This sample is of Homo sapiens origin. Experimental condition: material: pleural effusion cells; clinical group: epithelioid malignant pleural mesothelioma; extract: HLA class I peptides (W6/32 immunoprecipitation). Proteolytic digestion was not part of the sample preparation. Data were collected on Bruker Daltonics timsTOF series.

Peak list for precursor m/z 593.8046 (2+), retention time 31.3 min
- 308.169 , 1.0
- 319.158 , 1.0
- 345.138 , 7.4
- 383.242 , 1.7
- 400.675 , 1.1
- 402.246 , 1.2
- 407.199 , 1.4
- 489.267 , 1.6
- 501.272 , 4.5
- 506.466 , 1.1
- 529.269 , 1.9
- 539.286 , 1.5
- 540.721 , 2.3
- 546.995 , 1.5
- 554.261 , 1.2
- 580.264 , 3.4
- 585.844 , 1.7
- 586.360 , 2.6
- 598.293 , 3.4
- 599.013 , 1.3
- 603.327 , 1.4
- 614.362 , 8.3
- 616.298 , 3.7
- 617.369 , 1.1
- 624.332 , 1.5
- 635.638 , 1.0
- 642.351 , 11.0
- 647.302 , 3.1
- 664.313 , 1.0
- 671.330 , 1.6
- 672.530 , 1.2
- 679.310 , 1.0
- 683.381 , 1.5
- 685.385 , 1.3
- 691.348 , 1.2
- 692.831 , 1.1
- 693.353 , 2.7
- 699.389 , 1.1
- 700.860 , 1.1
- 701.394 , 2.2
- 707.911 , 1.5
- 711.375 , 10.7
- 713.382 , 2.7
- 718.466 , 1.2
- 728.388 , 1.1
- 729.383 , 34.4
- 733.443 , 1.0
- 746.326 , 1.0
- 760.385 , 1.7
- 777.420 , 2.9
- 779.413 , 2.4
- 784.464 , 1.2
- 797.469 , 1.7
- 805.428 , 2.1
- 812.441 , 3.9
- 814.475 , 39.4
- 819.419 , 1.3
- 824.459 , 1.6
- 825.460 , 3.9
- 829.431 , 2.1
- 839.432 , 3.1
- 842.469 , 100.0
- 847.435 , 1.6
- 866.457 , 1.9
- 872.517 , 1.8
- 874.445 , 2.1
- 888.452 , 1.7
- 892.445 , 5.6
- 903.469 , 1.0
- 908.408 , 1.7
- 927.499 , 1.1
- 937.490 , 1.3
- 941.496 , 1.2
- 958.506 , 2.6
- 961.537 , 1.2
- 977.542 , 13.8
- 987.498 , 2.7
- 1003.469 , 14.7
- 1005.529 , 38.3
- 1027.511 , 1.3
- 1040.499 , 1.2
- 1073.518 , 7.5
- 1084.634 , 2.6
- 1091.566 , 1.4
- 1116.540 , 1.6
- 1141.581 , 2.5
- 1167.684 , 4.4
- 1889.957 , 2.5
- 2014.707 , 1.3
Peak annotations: b8 842.469, a8 814.475, b9 1005.529, b7 729.383, a9 977.542, b6 642.351, b7-18 711.375, a6 614.362, y9 1073.518, y2 345.138, a5 501.272, a7 701.394, b5 529.269, b8-18 824.459
Candidates: {"IDGRSISLYY": "almost certain"}
PTMs: none
Molecular formula: C54H83N13O17
Calculated monoisotopic mass: 1185.6030 Da
Error: -7.0 ppm
Intensity explained: 65%
Bonds covered: 6 of 9
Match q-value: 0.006
Residues the ladder does not order: D2-S5